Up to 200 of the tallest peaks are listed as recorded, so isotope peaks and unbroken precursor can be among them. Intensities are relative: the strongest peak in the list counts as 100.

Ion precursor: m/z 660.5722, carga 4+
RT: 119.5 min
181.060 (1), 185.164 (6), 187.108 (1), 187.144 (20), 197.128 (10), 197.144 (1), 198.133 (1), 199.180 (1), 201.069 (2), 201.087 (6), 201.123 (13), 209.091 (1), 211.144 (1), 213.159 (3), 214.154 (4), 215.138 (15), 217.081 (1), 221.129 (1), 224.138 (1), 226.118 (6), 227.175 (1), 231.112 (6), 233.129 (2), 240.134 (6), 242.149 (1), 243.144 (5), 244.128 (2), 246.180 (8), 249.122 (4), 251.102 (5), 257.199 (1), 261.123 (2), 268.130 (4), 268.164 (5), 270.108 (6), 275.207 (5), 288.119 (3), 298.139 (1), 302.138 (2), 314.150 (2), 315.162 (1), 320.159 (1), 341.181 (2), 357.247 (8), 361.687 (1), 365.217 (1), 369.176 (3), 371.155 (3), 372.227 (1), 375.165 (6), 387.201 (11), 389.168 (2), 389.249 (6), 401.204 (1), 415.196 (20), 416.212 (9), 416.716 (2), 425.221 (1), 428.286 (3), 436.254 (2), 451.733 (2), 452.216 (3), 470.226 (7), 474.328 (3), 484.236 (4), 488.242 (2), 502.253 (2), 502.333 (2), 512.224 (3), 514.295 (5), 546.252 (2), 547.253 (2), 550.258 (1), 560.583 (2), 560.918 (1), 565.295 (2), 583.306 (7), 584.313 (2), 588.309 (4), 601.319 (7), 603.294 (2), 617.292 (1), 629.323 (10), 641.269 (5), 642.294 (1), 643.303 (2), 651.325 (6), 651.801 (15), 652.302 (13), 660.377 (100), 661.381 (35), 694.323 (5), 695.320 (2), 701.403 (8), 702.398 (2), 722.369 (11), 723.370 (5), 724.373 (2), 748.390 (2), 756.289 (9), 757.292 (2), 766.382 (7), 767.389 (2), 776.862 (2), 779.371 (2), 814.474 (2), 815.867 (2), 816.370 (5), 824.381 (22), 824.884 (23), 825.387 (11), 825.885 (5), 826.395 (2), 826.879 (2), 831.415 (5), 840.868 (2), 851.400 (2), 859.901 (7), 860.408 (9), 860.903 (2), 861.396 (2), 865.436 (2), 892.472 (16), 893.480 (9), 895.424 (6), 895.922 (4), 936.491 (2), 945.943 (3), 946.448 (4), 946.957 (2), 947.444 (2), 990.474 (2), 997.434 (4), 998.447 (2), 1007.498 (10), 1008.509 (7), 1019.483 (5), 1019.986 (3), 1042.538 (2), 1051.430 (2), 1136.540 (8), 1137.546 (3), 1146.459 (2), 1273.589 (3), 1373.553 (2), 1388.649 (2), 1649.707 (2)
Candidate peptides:
- ITAESVFTAAPYNHENGIAC(+47.98)INKK	30%
Annotation: 187.14 a2, 197.13 b2-H2O, 198.13 b2-H2O M+1, 215.14 b2, 226.12 internal TAA-H2O, 240.13 internal AAP, 242.15 internal GIA, 244.13 internal TAA, 257.20 y2-H2O, 268.16 b3-H2O, 270.11 internal AES-H2O, 275.21 y2, 288.12 internal AES, 320.16 internal FTA, 341.18 internal TAAP, 372.23 y3-NH3, 375.17 internal PYN, 389.17 internal TAES, 389.25 y3, 484.24 b5-H2O, 502.25 b5, 502.33 y4, 512.22 internal PYNH, 550.26 y14(3+), 583.31 b6-H2O, 584.31 b6-H2O M+1, 601.32 b6, 641.27 internal PYNHE, 748.39 b7, 816.37 y14-NH3(2+), 831.42 b8-H2O, 851.40 y15-H2O(2+), 860.41 y15(2+), 860.90 y15(2+) M+1, 861.40 y15(2+) M+2, 946.45 y17(2+), 946.96 y17(2+) M+1, 1388.65 y12

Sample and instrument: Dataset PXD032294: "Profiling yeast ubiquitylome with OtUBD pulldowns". Source species: Saccharomyces cerevisiae. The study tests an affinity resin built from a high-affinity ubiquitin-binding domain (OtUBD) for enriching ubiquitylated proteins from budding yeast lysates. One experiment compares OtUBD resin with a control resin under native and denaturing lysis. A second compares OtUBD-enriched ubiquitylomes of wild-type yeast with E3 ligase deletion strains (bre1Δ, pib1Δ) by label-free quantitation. Conditions of this sample: material: whole cell lysate, affinity pulldown eluate; medium: YPD; time: mid-exponential phase. Protein digestion was performed with trypsin. Instrument used: Q Exactive.